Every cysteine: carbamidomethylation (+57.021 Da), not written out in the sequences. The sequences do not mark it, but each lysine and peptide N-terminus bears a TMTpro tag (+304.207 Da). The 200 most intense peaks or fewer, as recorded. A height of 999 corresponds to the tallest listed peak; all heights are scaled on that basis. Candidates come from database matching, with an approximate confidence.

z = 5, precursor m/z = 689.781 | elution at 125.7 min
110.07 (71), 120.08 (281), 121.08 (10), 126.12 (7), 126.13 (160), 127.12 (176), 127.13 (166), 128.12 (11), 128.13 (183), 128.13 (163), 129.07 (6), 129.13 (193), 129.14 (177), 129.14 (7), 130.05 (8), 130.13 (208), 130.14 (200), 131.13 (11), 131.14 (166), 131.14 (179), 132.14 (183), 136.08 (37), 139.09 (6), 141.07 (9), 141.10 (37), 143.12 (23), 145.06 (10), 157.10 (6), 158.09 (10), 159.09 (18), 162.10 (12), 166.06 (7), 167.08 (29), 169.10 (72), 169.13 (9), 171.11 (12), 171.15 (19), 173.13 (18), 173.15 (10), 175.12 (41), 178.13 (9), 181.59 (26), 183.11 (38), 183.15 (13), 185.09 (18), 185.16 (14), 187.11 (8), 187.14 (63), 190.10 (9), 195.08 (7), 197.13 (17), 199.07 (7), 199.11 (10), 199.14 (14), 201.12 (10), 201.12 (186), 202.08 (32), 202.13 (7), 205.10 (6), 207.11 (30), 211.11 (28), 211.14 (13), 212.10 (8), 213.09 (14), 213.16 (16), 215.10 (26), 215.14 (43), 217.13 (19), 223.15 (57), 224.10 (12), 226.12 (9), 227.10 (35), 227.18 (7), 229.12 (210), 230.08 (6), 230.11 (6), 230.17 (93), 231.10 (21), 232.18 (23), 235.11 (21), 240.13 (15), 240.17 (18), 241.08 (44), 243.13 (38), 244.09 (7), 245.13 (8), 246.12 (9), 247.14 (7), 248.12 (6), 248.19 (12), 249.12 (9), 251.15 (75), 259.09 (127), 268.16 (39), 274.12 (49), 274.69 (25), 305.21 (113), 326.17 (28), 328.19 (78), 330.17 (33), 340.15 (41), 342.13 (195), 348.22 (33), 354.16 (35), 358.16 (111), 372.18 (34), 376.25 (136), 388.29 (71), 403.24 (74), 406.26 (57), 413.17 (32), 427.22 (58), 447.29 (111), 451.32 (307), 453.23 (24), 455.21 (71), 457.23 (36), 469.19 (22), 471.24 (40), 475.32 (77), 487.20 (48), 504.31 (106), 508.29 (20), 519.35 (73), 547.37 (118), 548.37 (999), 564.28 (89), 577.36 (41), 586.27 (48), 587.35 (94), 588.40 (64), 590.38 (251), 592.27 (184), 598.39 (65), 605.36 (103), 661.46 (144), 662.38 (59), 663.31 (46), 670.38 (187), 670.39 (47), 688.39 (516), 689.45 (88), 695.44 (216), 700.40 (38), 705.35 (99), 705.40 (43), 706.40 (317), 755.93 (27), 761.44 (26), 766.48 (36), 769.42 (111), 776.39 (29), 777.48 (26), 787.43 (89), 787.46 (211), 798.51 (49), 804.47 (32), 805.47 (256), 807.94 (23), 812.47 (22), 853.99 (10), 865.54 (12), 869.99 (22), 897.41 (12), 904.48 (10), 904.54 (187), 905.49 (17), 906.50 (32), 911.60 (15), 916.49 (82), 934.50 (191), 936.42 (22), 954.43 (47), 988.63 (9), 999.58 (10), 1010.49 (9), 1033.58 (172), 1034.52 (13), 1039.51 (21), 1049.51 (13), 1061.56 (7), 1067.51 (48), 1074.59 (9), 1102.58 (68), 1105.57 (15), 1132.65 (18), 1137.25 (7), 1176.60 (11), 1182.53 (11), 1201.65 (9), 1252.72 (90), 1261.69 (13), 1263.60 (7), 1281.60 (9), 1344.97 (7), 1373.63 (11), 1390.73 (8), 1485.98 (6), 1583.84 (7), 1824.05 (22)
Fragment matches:
- 451.32: y1
- 548.37: y2
- 274.69: y2^2+
- 661.46: y3
- 798.51: y4
- 911.60: y5
- 1252.72: y8
- 662.38: y9^2+
- 807.94: y12^2+
- 376.25: b1
- 447.29: b2
- 504.31: b3
- 605.36: b4
- 706.40: b5
- 805.47: b6
- 904.54: b7
- 1033.58: b8
- 1132.65: b9
- 1261.69: b10
- 1390.73: b11
- 587.35: b4-H2O
- 787.46: b6-H2O
- 577.36: a4
- 777.48: a6
- 129.07: int(AG)
- 141.10: int(AP-CO)
- 143.12: int(IG-CO)
- 145.06: int(GS)
- 169.10: int(AP)
- 171.11: int(IG)
- 171.15: int(VV-CO)
- 173.13: int(TV-CO)
- 183.11: int(TV-H2O)
- 183.15: int(IP-CO)
- 185.16: int(IV-CO)
- 187.11: int(VD-CO)
- 199.11: int(PE-CO)
- 199.14: int(VV)
- 201.12: int(TV)
- 207.11: int(SF-CO)
- 211.11: int(VE-H2O)
- 211.14: int(IP)
- 212.10: int(AGT-H2O)
- 213.16: int(IV)
- 215.10: int(VD)
- 215.14: int(EI-CO)
- 223.15: int(IH-CO)
- 227.10: int(PE)
- 229.12: int(VE)
- 230.11: int(AGT)
- 231.10: int(EE-CO)
- 235.11: int(SF)
- 241.08: int(EE-H2O)
- 243.13: int(EI)
- 251.15: int(IH)
- 259.09: int(EE)
- 328.19: int(VVE)
- 340.15: int(EVE-H2O)
- 342.13: int(PED)
- 354.16: int(EEI-H2O)
- 358.16: int(EVE)
- 372.18: int(EEI)
- 413.17: int(APED)
- 455.21: int(PEDI)
- 457.23: int(VEVE)
- 471.24: int(VEEI)
- 487.20: int(EVEE)
- 592.27: int(PEDIH)
- 705.35: int(PEDIHI)
- 110.07: Imm-H
- 120.08: Imm-F
- 305.21: cleaved tag
- 126.12: reporter
- 126.13: reporter
- 127.12: reporter
- 127.13: reporter
- 128.12: reporter
- 128.13: reporter
- 128.13: reporter
- 129.13: reporter
- 129.14: reporter
- 129.14: reporter
- 130.13: reporter
- 130.14: reporter
- 131.13: reporter
- 131.14: reporter
- 131.14: reporter
- 132.14: reporter
- 121.08: Imm-F 13C
- 202.13: int(TV) 13C
Possible sequences:
- AAGTTVVEVEEIVDIGSFAPEDIHIPK (confidence 99%)
Chemical formula: C143[13C]14H252N32[15N]4O49
Bonds covered: 19 of 26
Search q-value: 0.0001
Protein: Succinyl-CoA:3-ketoacid coenzyme A transferase 1, mitochondrial (Oxct1, Q9D0K2)
Protein's organism: Mus musculus
Precursor neutral mass: 3443.869 Da
Order not shown by the fragments: I12-I15, G16-F18, P20-D22

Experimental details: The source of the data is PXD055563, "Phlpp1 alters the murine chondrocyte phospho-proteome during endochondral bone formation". In terms of species, the sample is from Mus musculus. Sample details: material: chondrocytes; extract: total protein (unenriched); fraction: 10. Enzyme used for proteolysis: trypsin. Which instrument? Orbitrap Fusion Lumos.